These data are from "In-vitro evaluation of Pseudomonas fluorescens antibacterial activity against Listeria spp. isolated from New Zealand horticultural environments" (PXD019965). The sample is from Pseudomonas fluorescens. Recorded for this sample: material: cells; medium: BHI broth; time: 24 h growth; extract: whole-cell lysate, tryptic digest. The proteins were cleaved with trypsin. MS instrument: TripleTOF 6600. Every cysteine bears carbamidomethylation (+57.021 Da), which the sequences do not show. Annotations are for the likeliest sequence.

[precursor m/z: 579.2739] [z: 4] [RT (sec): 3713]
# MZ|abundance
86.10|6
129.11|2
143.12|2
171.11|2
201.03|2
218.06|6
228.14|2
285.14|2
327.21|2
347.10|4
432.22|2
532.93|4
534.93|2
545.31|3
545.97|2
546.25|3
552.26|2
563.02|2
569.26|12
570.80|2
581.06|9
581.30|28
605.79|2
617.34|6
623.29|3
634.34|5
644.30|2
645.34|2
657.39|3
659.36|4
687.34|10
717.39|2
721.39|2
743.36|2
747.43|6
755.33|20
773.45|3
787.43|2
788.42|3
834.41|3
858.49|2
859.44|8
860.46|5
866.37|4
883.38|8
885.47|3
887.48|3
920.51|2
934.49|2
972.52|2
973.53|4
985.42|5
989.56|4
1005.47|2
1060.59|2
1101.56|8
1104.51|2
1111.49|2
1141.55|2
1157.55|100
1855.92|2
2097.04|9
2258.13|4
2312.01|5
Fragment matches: y4 (569.26) | y4++ (285.14) | y6 (755.33) | y7 (883.38) | y9 (1111.49) | y10++ (605.79) | y17 (2097.04) | b2 (218.06) | b3 (347.10) | b9 (1104.51) | y7-NH3 (866.37) | internal PRYEV (645.34) | imm. L/I (86.10)
Proposed peptide: GCELPRYEVVDIQGEPHCR
Conf.: high
Molecular formula: C97H152N30O32S2
Matched intensity: 21%
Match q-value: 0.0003
From protein: Ribonuclease 3 (rnc, Q3KHL9)
Residues: 167-185
Neutral mass: 2313.066 Da
Stretches of unproven order: G1-C2, L4-V9, D11-I12, G14-E15, P16-R19